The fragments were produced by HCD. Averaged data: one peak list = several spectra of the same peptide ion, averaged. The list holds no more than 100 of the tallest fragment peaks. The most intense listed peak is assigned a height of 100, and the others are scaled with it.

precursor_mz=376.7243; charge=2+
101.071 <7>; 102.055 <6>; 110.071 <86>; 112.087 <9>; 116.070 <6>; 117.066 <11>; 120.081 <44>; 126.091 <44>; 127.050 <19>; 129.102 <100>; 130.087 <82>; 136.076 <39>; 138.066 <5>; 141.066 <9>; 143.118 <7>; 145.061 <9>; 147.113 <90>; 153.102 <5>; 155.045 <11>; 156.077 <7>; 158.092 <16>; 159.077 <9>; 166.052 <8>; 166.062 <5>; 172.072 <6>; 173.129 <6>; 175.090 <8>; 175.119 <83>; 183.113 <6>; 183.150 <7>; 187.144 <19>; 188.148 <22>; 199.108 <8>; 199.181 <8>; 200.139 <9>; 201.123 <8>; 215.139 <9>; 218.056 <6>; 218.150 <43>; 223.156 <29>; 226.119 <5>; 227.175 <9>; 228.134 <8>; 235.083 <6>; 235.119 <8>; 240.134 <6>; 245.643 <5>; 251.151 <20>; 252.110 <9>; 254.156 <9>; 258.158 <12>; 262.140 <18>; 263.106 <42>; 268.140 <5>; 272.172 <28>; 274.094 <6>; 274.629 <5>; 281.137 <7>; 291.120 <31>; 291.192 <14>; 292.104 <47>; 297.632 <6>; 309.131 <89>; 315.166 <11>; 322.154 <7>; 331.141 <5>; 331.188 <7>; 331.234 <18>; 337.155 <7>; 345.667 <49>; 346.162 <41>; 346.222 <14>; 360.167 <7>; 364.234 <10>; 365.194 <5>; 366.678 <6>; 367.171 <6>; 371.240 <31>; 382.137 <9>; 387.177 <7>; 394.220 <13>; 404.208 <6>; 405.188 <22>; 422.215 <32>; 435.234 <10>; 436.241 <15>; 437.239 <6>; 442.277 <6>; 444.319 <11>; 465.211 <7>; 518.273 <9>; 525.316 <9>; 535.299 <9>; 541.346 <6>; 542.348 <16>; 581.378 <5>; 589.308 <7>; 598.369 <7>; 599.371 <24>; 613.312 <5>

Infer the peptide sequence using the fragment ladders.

The precursor at m/z 376.7243 with charge 2+ has a neutral mass of 751.434 Da.

y-ion series, C-terminus onward, starting at 19.018 (water plus a proton):
y1 147.113: +128.095 = K
y2 218.150: +71.037 = A
y3 331.234: +113.084 = L/I
y4 444.319: +113.085 = L/I
y5 581.378: +137.059 = H
The whole peptide (MH+) lies 171.06 above the last y ion, matching a gap that fits G + N (order open)

The b ions, taken from the N-terminus, build up from a proton (1.007):
b2 172.072: +171.065 = a gap that fits G + N (order open)
b3 309.131: +137.059 = H
b4 422.215: +113.084 = L/I
b5 535.299: +113.084 = L/I
Delta (MH+ - H2O - last b): 199.13 = a gap that fits A + K (order open)

That gives <171.065>HLLAK; these steps do not settle the rest. Read L as L or I.

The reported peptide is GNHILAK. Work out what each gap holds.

Gap 171.065 -> GN (171.064)
Whole peptide: calculated 751.434 Da, measured 751.434.

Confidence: very strong, 98%
Peaks accounted for: {"147.11": "y_1", "218.15": "y_2", "331.23": "y_3", "444.32": "y_4", "581.38": "y_5", "291.19": "y_5²⁺", "172.07": "b_2", "309.13": "b_3", "422.22": "b_4", "535.30": "b_5", "129.10": "y_1-H2O", "130.09": "y_1-NH3", "200.14": "y_2-H2O", "201.12": "y_2-NH3", "155.05": "b_2-NH3", "291.12": "b_3-H2O", "292.10": "b_3-NH3", "404.21": "b_4-H2O", "405.19": "b_4-NH3", "518.27": "b_5-NH3", "589.31": "b_6-NH3", "281.14": "a_3", "394.22": "a_4", "364.23": "internal HIL", "365.19": "internal NHI", "110.07": "immonium H"}